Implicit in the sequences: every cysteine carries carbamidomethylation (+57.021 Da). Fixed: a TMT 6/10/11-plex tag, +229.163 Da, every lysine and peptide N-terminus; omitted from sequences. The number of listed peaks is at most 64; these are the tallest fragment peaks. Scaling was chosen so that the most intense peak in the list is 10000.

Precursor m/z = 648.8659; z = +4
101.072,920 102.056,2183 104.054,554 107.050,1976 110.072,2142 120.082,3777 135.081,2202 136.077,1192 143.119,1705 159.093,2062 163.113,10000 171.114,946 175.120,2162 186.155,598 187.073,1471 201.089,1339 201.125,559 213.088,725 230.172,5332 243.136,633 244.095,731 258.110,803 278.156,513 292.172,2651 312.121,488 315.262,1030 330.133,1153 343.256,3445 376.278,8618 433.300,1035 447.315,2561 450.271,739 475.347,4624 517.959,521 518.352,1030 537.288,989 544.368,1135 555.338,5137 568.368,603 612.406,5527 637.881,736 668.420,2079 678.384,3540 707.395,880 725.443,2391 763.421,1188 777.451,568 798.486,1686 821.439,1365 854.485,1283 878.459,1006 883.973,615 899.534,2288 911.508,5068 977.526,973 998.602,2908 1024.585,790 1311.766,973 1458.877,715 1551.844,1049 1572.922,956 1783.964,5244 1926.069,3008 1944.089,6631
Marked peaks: 376.278 y1; 475.347 y2; 612.406 y3; 798.486 y4; 899.534 y5; 450.271 y5²⁺; 998.602 y6; 1311.766 y9; 343.256 b1; 555.338 b3; 668.420 b4; 725.443 b5; 854.485 b6; 911.508 b7; 1024.585 b8; 1551.844 y11-NH3; 315.262 a1; 143.119 int(LG-CO); 171.114 int(LG); 187.073 int(GE); 201.089 int(EA); 201.125 int(VT); 213.088 int(PD); 243.136 int(EI); 244.095 int(GEG); 258.110 int(QE); 312.121 int(EAE-H2O); 330.133 int(EAE); 101.072 imm Q; 102.056 imm E; 110.072 imm H; 159.093 imm W; 230.172 tag ion
Possible sequences:
1. LPDLGEGLQEAEIVTWHVK | 99%
Formula: C113[13C]8H192N26[15N]2O34 | Calculated monoisotopic mass: 2591.4365 Da | Matched intensity: 54% | Bonds covered: 14 of 18 | Protein: Dihydrolipoamide acetyltransferase component of pyruvate dehydrogenase complex (bkdB, Q0JZ07) | Taxon: Cupriavidus necator | Precursor neutral mass: 2591.434 Da | Order not shown by the fragments: P2-D3, Q9-E10, A11-I13

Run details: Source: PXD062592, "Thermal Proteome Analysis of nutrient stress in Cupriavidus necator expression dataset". In terms of species, the sample is from Cupriavidus necator H16. Conditions of this sample: strain: H16; material: cells. Digestion protease: trypsin. The instrument in this experiment was Q Exactive. Note that fragments of known charge are reported as if singly charged.